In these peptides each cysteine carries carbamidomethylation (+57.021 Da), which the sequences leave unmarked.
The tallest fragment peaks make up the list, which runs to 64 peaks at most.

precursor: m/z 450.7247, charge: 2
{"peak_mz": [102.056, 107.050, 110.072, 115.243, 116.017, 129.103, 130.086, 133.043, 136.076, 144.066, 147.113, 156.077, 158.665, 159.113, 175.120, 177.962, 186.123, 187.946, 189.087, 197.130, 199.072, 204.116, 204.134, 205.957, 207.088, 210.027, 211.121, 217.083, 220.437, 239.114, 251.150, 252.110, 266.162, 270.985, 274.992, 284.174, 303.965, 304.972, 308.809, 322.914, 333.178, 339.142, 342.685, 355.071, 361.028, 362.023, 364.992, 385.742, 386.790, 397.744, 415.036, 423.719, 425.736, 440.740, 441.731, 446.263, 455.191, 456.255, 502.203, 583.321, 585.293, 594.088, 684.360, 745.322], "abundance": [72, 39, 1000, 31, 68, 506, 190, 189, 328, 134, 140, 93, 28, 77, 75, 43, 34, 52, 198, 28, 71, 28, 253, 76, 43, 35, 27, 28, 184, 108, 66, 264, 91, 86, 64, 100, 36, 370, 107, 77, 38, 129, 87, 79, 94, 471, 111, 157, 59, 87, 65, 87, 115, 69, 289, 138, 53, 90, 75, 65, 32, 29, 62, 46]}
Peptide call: DTTHLEGK (very high)
Mods: none
Chemical formula: C37H61N11O15
Error: -0.0 ppm
Explained intensity: 37%
Bond coverage: 6 of 7
Residues whose order the peaks leave open: D1-T2
Interpreted peaks: 102.056 imm. E; 110.072 imm. H; 129.103 y(1)-H2O; 130.086 y(1)-NH3; 147.113 y(1); 186.123 y(2)-H2O; 189.087 a(2); 199.072 b(2)-H2O; 204.134 y(2); 217.083 b(2); 333.178 y(3); 342.685 y(6)++; 446.263 y(4); 455.191 b(4); 583.321 y(5); 684.360 y(6)

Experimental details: Digestion: trypsin. Instrument = Orbitrap Fusion. The software merged each recognised isotope cluster into one peak at charge 1.